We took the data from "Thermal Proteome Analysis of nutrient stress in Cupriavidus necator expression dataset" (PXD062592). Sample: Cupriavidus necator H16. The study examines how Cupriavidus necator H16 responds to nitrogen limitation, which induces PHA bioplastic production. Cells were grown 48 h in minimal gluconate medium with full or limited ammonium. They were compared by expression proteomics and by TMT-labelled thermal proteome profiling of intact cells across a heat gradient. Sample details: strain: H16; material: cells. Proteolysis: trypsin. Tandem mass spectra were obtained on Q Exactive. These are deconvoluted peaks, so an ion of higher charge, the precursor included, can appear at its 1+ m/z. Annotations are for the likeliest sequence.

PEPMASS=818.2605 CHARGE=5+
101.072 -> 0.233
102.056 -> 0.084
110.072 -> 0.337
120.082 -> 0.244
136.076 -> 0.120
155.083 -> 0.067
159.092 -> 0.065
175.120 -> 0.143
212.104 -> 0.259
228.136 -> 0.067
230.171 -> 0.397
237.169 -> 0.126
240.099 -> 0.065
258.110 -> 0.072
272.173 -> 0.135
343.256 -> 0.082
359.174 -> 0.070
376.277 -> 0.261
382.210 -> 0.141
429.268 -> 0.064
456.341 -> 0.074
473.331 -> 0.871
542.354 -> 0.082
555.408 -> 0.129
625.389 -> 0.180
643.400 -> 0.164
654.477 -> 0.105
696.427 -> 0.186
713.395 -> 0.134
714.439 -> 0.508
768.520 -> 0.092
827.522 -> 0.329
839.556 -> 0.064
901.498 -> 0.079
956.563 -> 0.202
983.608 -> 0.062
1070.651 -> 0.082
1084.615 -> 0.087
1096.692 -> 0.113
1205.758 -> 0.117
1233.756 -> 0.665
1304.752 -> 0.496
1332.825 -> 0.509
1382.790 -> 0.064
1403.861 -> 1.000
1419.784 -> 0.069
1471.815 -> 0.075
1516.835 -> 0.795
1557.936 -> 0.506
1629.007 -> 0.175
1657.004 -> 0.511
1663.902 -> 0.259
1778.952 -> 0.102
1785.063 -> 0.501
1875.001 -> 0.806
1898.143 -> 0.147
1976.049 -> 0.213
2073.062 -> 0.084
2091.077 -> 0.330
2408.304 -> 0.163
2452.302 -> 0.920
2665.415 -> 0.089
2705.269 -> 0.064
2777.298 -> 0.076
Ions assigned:
| m/z | ion |
|---|---|
| 175.120 | y1 |
| 713.395 | y7 |
| 1070.651 | y8 |
| 1304.752 | y10 |
| 1419.784 | y11 |
| 1516.835 | y12 |
| 1663.902 | y13 |
| 1875.001 | y15 |
| 1976.049 | y16 |
| 2091.077 | y17 |
| 343.256 | b1 |
| 456.341 | b2 |
| 555.408 | b3 |
| 654.477 | b4 |
| 768.520 | b6 |
| 839.556 | b7 |
| 983.608 | b9 |
| 1096.692 | b10 |
| 1233.756 | b11 |
| 1332.825 | b12 |
| 1403.861 | b13 |
| 1557.936 | b15 |
| 1657.004 | b16 |
| 1785.063 | b17 |
| 1898.143 | b18 |
| 2073.062 | y17-18 |
| 1205.758 | a11 |
| 1629.007 | a16 |
| 155.083 | internal PG |
| 212.104 | internal PN |
| 228.136 | internal VQ |
| 359.174 | internal PNF |
| 382.210 | internal PGVQ |
| 901.498 | internal PDAYK[+229.1629]P |
| 101.072 | Q immonium |
| 102.056 | E immonium |
| 110.072 | H immonium |
| 120.082 | F immonium |
| 136.076 | Y immonium |
| 230.171 | whole tag |
Candidate sequences:
- [+229.1629]-LLVVGGAGSLHVAPGVQLVDTPNFPDAYK[+229.1629]PEALAGR, probability 0.99
Monoisotopic mass: 4086.2672 Da; Precursor mass error: -0.3 ppm; Share of listed intensity explained: 68%; Source protein: NAD(P)-dependent oxidoreductase (H16_A2352, Q0K974); Location: 92-127; Measured neutral mass: 4086.266 Da